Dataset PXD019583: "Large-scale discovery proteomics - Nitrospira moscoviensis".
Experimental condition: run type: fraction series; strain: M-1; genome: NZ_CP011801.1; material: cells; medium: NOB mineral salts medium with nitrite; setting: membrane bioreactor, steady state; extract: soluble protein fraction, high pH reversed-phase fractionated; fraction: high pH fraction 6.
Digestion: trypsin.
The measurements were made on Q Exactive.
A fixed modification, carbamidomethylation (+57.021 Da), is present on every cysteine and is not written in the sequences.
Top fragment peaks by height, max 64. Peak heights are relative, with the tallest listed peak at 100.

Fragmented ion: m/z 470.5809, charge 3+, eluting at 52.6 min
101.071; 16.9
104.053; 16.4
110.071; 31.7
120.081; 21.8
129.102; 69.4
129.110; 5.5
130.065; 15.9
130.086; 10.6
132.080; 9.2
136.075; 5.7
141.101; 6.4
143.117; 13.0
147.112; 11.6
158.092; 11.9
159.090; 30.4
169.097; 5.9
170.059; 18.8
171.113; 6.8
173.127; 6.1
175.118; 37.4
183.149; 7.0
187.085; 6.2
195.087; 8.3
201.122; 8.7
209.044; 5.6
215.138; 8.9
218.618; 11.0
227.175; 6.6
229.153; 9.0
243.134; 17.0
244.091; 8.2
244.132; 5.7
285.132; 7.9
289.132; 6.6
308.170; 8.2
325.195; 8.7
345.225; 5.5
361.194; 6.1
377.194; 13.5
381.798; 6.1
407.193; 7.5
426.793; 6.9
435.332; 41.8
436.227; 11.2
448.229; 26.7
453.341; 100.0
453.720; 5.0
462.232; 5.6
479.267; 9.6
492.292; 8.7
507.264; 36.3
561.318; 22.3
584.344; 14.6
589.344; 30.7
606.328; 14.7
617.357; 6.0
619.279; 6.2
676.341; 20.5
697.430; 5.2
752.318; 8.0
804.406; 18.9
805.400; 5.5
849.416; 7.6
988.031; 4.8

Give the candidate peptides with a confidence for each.
HGLQAVQDLAAMR (confidence 0.99)

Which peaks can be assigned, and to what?
101.071 imm Q, 104.053 imm M, 110.071 imm H, 158.092 y1-NH3, 175.118 y1, 195.087 b2, 218.618 b4^2+, 289.132 y2-NH3, 308.170 b3, 377.194 y3, 436.227 b4, 448.229 y4, 479.267 a5, 507.264 b5, 561.318 y5, 606.328 b6, 676.341 y6, 849.416 b8

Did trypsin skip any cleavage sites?
Missed sites: 0.